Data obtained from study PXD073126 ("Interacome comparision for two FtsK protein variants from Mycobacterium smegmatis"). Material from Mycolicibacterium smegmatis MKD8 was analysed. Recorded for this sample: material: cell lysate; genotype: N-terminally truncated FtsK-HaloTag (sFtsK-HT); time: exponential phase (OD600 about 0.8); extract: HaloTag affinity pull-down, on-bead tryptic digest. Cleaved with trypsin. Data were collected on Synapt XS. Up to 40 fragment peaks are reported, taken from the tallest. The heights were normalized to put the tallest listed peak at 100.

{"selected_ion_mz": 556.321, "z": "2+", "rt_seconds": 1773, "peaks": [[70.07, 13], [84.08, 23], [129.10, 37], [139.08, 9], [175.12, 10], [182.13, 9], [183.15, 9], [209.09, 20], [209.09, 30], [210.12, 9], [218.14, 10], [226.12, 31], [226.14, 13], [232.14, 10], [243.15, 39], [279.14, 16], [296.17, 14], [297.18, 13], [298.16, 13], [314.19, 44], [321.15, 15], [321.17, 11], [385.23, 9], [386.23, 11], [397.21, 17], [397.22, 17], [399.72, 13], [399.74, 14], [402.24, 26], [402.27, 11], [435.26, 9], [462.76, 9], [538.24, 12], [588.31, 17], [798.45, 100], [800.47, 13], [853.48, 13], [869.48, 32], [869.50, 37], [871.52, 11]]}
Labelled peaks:
ion	m/z
y1 +R	175.12
y2 +G	232.14
y4 +VA	402.24
y6 +AD	588.31
y8 +PI	798.45
y9 +A	869.48
b3 +NKA	314.19
b2-NH3	226.12
b3-H2O	296.17
int(PIAD)	397.21
P immonium	70.07
K-NH3 immonium	84.08
Potential peptides:
  NKAPIADVAGR, high
Modified residues: none
Chemical formula: C47H82N16O15
Calculated mass: 1110.6146 Da
Explained intensity: 44%
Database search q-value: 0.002
Protein's organism: Mycolicibacterium smegmatis
Neutral mass: 1110.627 Da